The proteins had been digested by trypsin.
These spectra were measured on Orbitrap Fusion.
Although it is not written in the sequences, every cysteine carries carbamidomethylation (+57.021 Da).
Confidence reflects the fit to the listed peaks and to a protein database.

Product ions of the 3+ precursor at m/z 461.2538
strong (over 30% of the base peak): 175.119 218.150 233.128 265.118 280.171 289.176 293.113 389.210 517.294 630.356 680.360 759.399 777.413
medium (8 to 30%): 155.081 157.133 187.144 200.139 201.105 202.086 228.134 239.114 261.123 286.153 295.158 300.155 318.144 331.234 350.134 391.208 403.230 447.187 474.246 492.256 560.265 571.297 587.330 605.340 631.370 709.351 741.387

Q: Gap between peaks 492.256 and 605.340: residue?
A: A residue mass of 113.084, that of leucine or isoleucine (L/I), matches the observed gap of 113.084.

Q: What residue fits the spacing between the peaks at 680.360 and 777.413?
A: The two peaks differ by 97.053; this matches proline (P), residue mass 97.053.

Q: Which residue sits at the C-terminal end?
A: Residue: lysine (K).

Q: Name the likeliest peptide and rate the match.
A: GPVHTIPYGEIAK (near certain)

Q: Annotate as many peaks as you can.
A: y2 at 218.150, y3 at 331.234, y5 at 517.294, y6 at 680.360, y7 at 777.413, y7²⁺ at 389.210, b2 at 155.081, b4 at 391.208, b5 at 492.256, b6 at 605.340, y2-H2O at 200.139, y7-H2O at 759.399, b5-H2O at 474.246, b6-H2O at 587.330, internal GEI at 300.155, internal PYG at 318.144, internal YGE at 350.134, internal PYGE at 447.187

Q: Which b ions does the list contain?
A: b2, b4, b5 and b6.

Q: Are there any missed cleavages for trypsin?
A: Missed sites: 0.

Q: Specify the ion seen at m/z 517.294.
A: The ion y5 gives the peak at m/z 517.294; it corresponds to the last 5 residues (GEIAK), charge 1+.